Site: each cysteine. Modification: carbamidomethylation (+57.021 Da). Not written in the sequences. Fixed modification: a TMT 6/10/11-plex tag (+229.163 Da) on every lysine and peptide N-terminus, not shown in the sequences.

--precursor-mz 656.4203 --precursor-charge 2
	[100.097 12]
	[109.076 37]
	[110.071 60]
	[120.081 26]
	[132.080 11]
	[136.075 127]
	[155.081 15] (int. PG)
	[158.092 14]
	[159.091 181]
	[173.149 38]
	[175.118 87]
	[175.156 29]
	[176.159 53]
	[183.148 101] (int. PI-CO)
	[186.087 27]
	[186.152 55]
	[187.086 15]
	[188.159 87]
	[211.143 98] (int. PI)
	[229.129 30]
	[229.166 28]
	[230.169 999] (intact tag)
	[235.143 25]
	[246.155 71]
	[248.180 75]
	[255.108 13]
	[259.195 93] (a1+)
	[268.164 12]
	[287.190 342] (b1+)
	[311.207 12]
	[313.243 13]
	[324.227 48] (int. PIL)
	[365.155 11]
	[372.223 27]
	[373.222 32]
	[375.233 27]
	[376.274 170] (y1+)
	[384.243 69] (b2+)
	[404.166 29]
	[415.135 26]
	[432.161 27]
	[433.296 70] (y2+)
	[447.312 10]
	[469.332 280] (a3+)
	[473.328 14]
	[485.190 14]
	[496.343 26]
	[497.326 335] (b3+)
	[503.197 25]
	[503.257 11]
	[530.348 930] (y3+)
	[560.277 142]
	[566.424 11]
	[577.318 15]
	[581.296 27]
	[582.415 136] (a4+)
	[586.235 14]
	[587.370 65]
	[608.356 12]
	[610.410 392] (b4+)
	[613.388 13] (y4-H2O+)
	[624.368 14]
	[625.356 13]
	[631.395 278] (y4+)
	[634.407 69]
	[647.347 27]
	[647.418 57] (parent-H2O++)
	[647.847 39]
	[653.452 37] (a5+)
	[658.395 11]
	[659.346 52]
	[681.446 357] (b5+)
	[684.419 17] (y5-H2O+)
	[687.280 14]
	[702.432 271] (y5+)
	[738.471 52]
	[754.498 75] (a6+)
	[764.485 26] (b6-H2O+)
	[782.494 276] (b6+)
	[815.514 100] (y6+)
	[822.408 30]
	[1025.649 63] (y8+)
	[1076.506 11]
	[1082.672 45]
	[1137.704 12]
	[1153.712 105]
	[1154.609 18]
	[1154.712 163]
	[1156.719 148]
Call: GPILATPGK [secure, 99%]
Cleavages seen: 8 of 8; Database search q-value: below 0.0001; Protein: Treacle protein (Tcof1, O08784); Position in protein: 319-327; Protein's organism: Mus musculus; Measured neutral mass: 1310.826 Da

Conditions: The analysed material came from Mus musculus. Affinity purification of biotin-tagged PI3K p110δ from primary mouse CD4+ T cells, compared with control purifications from BirA-only mice, identifies the p110δ interactome. Purifications from unstimulated and TCR-stimulated cells were compared, and the interactome of naïve CD4+ T cells was compared with that of IL-2-expanded T cell blasts. Three independent experiments were TMT10plex-labelled and pooled. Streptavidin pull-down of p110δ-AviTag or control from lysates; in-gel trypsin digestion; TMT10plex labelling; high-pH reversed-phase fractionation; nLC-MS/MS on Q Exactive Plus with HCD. The sample: material: CD4+ T cell blasts; extract: streptavidin affinity purification; mixed: p110δ-AviTag vs control pull-down, unstimulated vs TCR-stimulated. Peptides were generated by digestion with trypsin. The fragmentation method was HCD, and the measurements were made on Q Exactive Plus.